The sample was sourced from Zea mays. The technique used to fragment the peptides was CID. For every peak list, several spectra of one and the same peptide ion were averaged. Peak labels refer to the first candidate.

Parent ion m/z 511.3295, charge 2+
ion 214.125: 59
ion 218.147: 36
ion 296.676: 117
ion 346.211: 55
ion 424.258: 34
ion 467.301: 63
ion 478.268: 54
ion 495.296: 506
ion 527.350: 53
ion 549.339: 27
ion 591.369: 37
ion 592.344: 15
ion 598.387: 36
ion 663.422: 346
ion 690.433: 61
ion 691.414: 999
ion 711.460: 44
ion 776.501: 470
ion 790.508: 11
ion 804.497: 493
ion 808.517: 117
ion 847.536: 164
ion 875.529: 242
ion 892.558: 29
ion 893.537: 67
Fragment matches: 214.125 is b_2; 218.147 is y_2; 296.676 is b_6++; 346.211 is b_7++; 424.258 is b_4; 467.301 is a_5; 478.268 is b_5-NH3; 495.296 is b_5; 527.350 is y_5; 591.369 is internal PLAPVI; 592.344 is b_6; 598.387 is y_6; 663.422 is a_7; 691.414 is b_7; 711.460 is y_7; 776.501 is a_8; 804.497 is b_8; 808.517 is y_8; 847.536 is a_9; 875.529 is b_9
Sequence: GRPLAPVIAK
ID confidence: very high
Modifications: none
Elemental formula: C47H84N14O11
Theoretical neutral mass: 1020.6444 Da
Bonds covered: 8 of 9
Order taken from the database: G1-R2